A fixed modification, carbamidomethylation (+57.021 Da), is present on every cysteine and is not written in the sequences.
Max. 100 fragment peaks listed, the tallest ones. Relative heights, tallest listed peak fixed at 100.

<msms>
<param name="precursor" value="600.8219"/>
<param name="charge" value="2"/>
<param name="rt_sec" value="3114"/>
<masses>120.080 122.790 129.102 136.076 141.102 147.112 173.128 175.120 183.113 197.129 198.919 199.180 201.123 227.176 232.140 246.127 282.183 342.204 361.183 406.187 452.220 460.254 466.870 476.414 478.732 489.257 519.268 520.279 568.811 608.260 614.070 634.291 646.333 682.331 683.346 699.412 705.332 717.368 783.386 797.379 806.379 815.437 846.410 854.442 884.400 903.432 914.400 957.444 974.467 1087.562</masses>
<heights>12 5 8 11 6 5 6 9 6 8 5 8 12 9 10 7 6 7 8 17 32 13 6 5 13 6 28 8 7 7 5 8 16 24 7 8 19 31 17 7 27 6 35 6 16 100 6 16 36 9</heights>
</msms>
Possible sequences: {"ILQEAWVEGR": "99%"}
Modifications: none
Molecular formula: C54H85N15O16
Calculated monoisotopic mass: 1199.6299 Da
Intensity explained: 31%
Backbone bonds with an ion: 9 of 9
Source protein: Translation initiation factor eIF2B subunit delta (Eif2b4, Q63186)
Location: 346-355
Organism: Rattus norvegicus
Stretches of unproven order: none
Ion assignments:
175.120  y1
232.140  y2
361.183  y3
460.254  y4
646.333  y5
717.368  y6
846.410  y7
974.467  y8
1087.562  y9
227.176  b2
957.444  y8-NH3
478.732  y8-H2O++
199.180  a2
Likely interfering peptide: LSVPTSEWQR [z=2] - b2 201.123, y3 489.257, y5 705.332, y6 806.379, y7 903.432

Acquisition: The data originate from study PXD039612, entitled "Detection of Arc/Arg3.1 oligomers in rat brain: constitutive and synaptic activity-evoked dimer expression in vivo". The biological material was derived from Rattus norvegicus. Enzyme used for proteolysis: trypsin. The peptide ions were fragmented by HCD; the mass spectrometer was Orbitrap Exploris 480.